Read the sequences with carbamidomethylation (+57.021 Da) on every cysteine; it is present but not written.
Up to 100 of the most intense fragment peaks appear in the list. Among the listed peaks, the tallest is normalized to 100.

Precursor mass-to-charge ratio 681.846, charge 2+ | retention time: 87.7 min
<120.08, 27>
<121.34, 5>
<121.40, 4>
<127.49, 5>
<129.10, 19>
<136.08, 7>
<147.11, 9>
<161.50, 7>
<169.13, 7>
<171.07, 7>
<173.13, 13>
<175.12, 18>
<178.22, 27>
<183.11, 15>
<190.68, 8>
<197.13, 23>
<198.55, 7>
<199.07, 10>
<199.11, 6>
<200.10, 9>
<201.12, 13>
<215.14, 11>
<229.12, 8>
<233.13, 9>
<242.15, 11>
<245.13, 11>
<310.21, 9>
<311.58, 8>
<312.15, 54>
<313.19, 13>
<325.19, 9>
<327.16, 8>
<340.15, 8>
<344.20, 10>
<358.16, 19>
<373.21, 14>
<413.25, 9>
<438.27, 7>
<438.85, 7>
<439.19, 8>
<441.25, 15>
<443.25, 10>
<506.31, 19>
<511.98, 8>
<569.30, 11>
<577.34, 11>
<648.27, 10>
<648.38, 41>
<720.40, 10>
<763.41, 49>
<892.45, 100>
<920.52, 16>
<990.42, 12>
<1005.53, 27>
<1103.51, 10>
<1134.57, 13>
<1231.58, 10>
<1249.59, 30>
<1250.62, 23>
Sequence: IS[Formyl]EIEDAAFLAR, probability 80%; else [Formyl]-ISEIEDAAFLAR, probability 5%
Fragment matches for the first candidate:
120.08  imm. F
175.12  y1
201.12  a2
229.12  b2
340.15  b3-18
358.16  b3
506.31  y4
577.34  y5
648.38  y6
763.41  y7
892.45  y8
1005.53  y9
1134.57  y10
1231.58  y11-18
1249.59  y11

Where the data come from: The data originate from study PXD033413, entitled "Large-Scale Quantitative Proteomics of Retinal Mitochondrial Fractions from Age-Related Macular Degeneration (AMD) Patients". Organism of origin: Homo sapiens. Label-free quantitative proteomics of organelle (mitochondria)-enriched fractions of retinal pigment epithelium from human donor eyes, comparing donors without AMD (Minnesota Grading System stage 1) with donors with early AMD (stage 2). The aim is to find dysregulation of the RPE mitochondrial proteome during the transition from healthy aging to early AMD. Recorded for this sample: material: retinal pigment epithelium, organelle-enriched fraction; clinical group: early AMD (Minnesota Grading System stage 2). Protein cleavage by trypsin. Measurements were performed with Orbitrap Fusion Lumos as the instrument.